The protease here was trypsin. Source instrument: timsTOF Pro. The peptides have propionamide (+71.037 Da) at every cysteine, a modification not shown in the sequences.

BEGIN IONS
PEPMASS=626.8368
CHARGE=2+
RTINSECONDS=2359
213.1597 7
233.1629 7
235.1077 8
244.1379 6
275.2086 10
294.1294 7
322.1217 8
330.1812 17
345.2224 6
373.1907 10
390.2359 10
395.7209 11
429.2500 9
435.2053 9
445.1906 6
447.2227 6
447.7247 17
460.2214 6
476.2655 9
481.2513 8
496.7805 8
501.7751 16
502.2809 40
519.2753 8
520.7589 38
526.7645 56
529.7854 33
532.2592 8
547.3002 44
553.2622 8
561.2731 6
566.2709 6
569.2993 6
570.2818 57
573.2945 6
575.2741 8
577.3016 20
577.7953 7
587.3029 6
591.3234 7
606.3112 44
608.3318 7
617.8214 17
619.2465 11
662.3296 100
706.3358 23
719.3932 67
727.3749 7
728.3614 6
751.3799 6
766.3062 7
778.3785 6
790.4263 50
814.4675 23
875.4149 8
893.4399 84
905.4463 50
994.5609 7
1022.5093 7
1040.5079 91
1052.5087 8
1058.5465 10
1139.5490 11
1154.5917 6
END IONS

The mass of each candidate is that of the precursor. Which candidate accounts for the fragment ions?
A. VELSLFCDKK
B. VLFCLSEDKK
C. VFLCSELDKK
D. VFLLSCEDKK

It's B: VLFCLSEDKK. Compare the matched b and y ions: 3 for A, 11 for B, 6 for C and 6 for D.

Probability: 99%
Peak labels: 213.16 is b2, 275.21 is y2, 390.24 is y3, 435.21 is LFC internal, 445.19 is LSED internal, 447.22 is y7++, 519.28 is y4, 520.76 is y8++, 577.30 is y9++, 606.31 is y5, 617.82 is prec-H2O++, 719.39 is y6, 893.44 is y7, 1022.51 is y8-H2O, 1040.51 is y8